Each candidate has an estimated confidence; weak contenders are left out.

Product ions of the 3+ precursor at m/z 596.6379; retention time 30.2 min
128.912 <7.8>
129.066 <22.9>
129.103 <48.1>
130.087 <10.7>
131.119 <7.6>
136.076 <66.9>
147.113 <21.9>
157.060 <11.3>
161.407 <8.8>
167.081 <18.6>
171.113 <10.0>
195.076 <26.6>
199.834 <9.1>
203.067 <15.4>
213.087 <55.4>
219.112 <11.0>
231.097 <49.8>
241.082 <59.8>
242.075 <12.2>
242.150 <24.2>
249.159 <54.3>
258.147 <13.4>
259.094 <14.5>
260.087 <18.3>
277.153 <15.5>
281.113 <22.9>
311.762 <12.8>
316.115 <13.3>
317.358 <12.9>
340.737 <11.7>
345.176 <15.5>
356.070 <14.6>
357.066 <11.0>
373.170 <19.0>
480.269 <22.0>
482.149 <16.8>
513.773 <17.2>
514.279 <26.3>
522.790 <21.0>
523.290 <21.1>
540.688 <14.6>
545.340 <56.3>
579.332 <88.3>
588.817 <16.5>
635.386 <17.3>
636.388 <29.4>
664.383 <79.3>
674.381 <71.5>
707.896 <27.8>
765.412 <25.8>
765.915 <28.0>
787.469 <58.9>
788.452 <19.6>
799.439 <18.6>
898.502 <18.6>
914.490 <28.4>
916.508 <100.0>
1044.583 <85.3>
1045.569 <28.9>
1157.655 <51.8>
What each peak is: y1 +K at 147.113, y4 +ELR at 545.340, y5 +E at 674.381, y6 +L at 787.469, y7 +E at 916.508, y8 +Q at 1044.583, y8++ at 522.790, y9 +L at 1157.655, y9++ at 579.332, y11++ +GL at 664.383, y12++ +S at 707.896, y13++ +N(deam) at 765.412, b2 +EE at 259.094, y1-H2O at 129.103, y1-NH3 at 130.087, y7-H2O at 898.502, y8-NH3++ at 514.279, b2-H2O at 241.082, a2 at 231.097, GL internal at 171.113, N(deam)S internal at 203.067, N(deam)SG-H2O internal at 242.075, LQ internal at 242.150, SGL internal at 258.147, N(deam)SG internal at 260.087, N(deam)SGL internal at 373.170, y8++ isotope at 523.290, y13++ isotope at 765.915
Best hit: EEN(deam)SGLLQELEELRK - high, 99%
Modified residues: deamidation on N3; Chemical formula: C75H126N20O30; Precursor error: -1.7 ppm; Matched intensity: 62%; Backbone bonds with an ion: 10 of 14; Taxon: Homo sapiens; Measured neutral mass: 1786.892 Da

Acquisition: Species sampled: Homo sapiens. Conditions of this sample: run type: fraction series; strain: MHCC97H; material: cells; health: hepatocellular carcinoma; method: Q Exactive, data-dependent LC-MS/MS; fraction: fraction 22. Fragmentation was done with HCD.